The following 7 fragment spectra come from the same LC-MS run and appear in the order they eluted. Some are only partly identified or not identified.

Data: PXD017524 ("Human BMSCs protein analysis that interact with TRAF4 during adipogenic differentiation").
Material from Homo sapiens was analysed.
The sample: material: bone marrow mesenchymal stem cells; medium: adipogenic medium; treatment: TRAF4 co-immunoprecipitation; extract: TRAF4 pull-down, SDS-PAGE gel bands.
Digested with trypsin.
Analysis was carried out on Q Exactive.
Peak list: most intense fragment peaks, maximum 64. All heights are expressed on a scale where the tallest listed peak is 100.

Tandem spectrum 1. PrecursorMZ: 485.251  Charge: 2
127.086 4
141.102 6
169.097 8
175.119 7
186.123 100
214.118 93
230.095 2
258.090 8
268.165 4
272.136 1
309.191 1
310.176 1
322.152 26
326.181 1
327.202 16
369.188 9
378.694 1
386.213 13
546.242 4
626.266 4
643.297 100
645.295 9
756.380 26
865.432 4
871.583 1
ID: NVIPC[+57.0215]PNR [high, 99%]
Calculated mass: 968.4862 Da; Explained intensity: 92%; Bond coverage: 5 of 7; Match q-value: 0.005; Protein match: TNF receptor-associated factor 4 (TRAF4, Q9BUZ4); Observed mass: 968.487 Da
Peak labels: y(1) at 175.119; a(2) at 186.123; b(2) at 214.118; internal PC[+57.0215]-CO at 230.095; internal PC[+57.0215] at 258.090; y(2)-NH3 at 272.136; b(3)-H2O at 309.191; b(3)-NH3 at 310.176; y(5)++ at 322.152; b(3) at 327.202; y(3)-NH3 at 369.188; y(6)++ at 378.694; y(3) at 386.213; y(4) at 546.242; y(5)-NH3 at 626.266; y(5) at 643.297; y(6) at 756.380

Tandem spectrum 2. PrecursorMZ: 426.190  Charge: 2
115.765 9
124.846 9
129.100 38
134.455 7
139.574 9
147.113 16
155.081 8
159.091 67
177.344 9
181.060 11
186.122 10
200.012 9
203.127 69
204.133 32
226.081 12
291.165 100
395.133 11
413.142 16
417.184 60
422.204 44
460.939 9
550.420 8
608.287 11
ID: QDWMSGK [high, 99%]
Calculated mass: 850.3643 Da; Explained intensity: 70%; Bond coverage: 5 of 6; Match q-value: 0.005; Observed mass: 850.365 Da
Peak labels: y(1)-H2O at 129.100; y(1) at 147.113; Imm-W at 159.091; y(2)-H2O at 186.122; y(2) at 204.133; b(2)-H2O at 226.081; y(3) at 291.165; b(3)-NH3 at 413.142; precursor-H2O++ at 417.184; y(4) at 422.204; y(5) at 608.287

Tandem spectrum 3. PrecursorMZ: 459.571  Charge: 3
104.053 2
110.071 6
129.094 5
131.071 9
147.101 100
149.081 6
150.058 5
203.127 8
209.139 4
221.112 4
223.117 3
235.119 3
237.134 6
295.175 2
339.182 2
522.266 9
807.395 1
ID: HVEESVKPHLAM [medium, 70%]
Observed mass: 1375.691 Da
Peak labels: Imm-M at 104.053; Imm-H at 110.071; y(1) at 150.058; a(2) at 209.139; b(2) at 237.134; b(9)++ at 522.266

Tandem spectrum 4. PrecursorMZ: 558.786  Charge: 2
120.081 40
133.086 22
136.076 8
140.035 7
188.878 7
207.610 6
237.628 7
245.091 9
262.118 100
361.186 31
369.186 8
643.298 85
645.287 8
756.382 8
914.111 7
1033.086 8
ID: FNVIPC[+57.0215]PNR [medium, 80%]
Observed mass: 1115.557 Da
Peak labels: Imm-F at 120.081; b(2)-NH3 at 245.091; b(2) at 262.118; b(3) at 361.186; y(3)-NH3 at 369.186; y(5) at 643.298; y(6) at 756.382

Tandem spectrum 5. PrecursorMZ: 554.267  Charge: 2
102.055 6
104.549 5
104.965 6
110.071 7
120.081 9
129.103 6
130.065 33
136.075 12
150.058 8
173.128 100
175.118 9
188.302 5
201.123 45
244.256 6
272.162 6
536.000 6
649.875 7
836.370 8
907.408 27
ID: SLAAC[+57.0215]VM[+15.9949]PSR [very low, 35%]
Observed mass: 1106.519 Da
Peak labels: a(2) at 173.128; y(1) at 175.118; b(2) at 201.123; b(3) at 272.162; y(7) at 836.370; y(8) at 907.408

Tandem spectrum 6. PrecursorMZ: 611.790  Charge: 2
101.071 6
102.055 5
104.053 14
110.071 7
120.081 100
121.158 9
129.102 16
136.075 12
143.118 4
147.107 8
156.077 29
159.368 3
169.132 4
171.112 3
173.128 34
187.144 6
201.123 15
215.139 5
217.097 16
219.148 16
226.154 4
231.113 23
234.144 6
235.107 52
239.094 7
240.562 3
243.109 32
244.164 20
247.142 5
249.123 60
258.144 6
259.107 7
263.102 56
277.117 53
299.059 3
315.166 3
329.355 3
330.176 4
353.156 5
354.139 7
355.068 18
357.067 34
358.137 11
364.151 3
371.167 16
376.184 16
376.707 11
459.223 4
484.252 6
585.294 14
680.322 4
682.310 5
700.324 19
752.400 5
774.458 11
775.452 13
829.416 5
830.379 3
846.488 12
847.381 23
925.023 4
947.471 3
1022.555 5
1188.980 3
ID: EFVFDTIQSH [high, 99%]
Calculated mass: 1221.5666 Da; Explained intensity: 60%; Bond coverage: 8 of 9; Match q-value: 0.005; Protein match: TNF receptor-associated factor 4 (TRAF4, Q9BUZ4); Observed mass: 1221.565 Da
Peak labels: Imm-Q at 101.071; a(1) at 102.055; Imm-H at 110.071; Imm-F at 120.081; y(1) at 156.077; internal TI-CO at 187.144; internal TI at 215.139; internal FV-CO at 219.148; internal FD-CO at 235.107; y(2) at 243.109; internal FV at 247.142; a(2) at 249.123; b(2)-H2O at 259.107; internal FD at 263.102; b(2) at 277.117; y(3)-H2O at 353.156; y(3)-NH3 at 354.139; internal FDT at 364.151; y(3) at 371.167; b(3) at 376.184; y(4) at 484.252; y(5) at 585.294; y(6)-H2O at 682.310; y(6) at 700.324; y(7) at 847.381

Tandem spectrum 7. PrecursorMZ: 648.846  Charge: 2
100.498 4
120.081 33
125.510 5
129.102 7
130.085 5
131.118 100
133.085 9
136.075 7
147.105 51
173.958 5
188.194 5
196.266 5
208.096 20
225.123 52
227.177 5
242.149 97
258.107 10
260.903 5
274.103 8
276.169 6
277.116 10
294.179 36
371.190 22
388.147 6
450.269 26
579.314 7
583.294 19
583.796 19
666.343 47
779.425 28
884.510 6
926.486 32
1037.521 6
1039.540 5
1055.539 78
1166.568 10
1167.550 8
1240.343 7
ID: LQEFLSEGVFK [high, 99%]
Calculated mass: 1295.6762 Da; Explained intensity: 69%; Bond coverage: 7 of 10; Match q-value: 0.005; Protein match: TNF receptor-associated factor 4 (TRAF4, Q9BUZ4); Observed mass: 1295.677 Da
Peak labels: Imm-F at 120.081; y(1)-H2O at 129.102; y(1)-NH3 at 130.085; b(2)-NH3 at 225.123; b(2) at 242.149; internal QE at 258.107; internal SEG at 274.103; y(2)-H2O at 276.169; internal EF at 277.116; y(2) at 294.179; b(3) at 371.190; y(4) at 450.269; y(5) at 579.314; y(10)-H2O++ at 583.294; y(10)-H2O++ 13C at 583.796; y(6) at 666.343; y(7) at 779.425; y(8) at 926.486; y(9)-H2O at 1037.521; y(9) at 1055.539; y(10)-NH3 at 1166.568